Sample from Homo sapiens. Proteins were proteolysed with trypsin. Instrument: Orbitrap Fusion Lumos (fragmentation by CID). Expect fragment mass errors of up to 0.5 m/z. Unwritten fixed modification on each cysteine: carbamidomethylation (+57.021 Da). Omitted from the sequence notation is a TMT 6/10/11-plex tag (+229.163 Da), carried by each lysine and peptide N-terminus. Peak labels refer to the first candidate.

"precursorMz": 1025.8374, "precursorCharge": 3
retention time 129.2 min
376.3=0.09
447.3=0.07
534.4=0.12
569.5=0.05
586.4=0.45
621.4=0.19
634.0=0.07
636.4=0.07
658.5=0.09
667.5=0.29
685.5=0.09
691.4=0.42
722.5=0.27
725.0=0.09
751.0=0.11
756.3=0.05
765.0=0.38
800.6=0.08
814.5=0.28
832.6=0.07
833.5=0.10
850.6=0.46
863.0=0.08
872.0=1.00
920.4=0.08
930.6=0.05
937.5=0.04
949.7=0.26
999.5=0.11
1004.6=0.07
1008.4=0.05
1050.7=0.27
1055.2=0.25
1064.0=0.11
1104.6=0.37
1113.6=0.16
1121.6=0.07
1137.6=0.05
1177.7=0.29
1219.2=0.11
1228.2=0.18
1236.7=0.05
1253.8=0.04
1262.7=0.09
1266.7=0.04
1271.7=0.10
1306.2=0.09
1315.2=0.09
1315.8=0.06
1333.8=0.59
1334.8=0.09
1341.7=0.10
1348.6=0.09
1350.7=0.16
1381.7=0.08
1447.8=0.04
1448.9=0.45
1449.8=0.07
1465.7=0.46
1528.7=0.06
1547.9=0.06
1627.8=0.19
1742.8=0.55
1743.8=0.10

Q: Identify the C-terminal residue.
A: Lysine (K)

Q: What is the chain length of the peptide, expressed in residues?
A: The peptide has 24 residues.

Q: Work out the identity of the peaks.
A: b14++ (872.0), y10 (1333.8), b14 (1742.8), y6 (850.6), y11 (1448.9), b11++ (691.4), b12++ (765.0), b18-H2O++ (1104.6), b19++ (1177.7), y10++ (667.5), b13++ (814.5), y5 (722.5), y8 (1050.7), y7 (949.7), b17-H2O++ (1055.2), y4 (621.4), b13 (1627.8), b20++ (1228.2), b23++ (1350.7), b18++ (1113.6), y3 (534.4), b17++ (1064.0), b20-H2O++ (1219.2), b23-H2O++ (1341.7), b14 isotope (1743.8), y6-NH3 (833.5), b21++ (1271.7), b22-H2O++ (1306.2), y1 (376.3), b22++ (1315.2), b21-H2O++ (1262.7), y11++ (725.0), y10 isotope (1334.8), b15++ (920.4), b11 (1381.7), b14-H2O++ (863.0), y2 (447.3), y11 isotope (1449.8), b10++ (634.0), b16-H2O++ (1004.6), b4 (636.4), y6-H2O (832.6), y10-H2O (1315.8), y12 (1547.9), b12 (1528.7), y9 (1236.7), b9++ (569.5), b9 (1137.6), b8 (1008.4), b7 (937.5), b10 (1266.7)

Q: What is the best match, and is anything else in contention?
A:
  HGPDATEAEEDFVDPWTVQTSSAK [very high]

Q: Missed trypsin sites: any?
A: The peptide contains none.

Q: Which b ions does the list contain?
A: b4, b7, b8, b9, b10, b11, b12, b13, b14, b15, b17, b18, b19, b20, b21, b22 and b23.

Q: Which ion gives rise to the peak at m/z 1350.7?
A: Peak m/z 1350.7 -> b23++: the first 23 residues (HGPDATEAEEDFVDPWTVQTSSA), charge 2+.